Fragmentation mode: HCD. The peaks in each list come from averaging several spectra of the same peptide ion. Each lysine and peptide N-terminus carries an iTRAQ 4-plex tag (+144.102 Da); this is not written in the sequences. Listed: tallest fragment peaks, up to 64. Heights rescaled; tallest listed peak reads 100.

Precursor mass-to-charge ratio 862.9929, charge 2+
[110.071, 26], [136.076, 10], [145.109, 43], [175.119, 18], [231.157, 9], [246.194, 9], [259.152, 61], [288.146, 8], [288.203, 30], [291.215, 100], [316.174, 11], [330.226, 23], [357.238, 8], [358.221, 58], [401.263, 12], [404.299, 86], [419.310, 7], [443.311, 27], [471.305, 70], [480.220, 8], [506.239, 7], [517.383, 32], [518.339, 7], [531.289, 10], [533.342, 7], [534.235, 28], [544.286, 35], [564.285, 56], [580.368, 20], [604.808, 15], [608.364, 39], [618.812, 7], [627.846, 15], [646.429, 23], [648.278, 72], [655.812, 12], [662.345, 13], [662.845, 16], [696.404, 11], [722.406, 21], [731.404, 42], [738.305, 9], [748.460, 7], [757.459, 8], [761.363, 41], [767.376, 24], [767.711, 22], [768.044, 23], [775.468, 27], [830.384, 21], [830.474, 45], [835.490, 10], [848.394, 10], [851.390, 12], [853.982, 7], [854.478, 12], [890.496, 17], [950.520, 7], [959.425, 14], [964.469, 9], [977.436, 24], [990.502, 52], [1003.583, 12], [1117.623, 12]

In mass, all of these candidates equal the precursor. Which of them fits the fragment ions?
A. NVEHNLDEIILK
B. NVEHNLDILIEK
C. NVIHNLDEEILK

Choose C, NVIHNLDEEILK. Matching b and y ions: 6 for A, 5 for B and 17 for C.

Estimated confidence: confident
Marked peaks:
| m/z | ion |
|---|---|
| 110.071 | H immonium |
| 145.109 | whole tag |
| 231.157 | a1 |
| 259.152 | b1 |
| 291.215 | y1 |
| 330.226 | a2 |
| 358.221 | b2 |
| 404.299 | y2 |
| 443.311 | a3 |
| 471.305 | b3 |
| 480.220 | int HNLD |
| 517.383 | y3 |
| 580.368 | a4 |
| 604.808 | b9(2+) |
| 608.364 | b4 |
| 627.846 | y9(2+) |
| 646.429 | y4 |
| 722.406 | b5 |
| 757.459 | y5-H2O |
| 775.468 | y5 |
| 835.490 | b6 |
| 853.982 | parent-H2O(2+) |
| 854.478 | parent-NH3(2+) |
| 890.496 | y6 |
| 950.520 | b7 |
| 1003.583 | y7 |
| 1117.623 | y8 |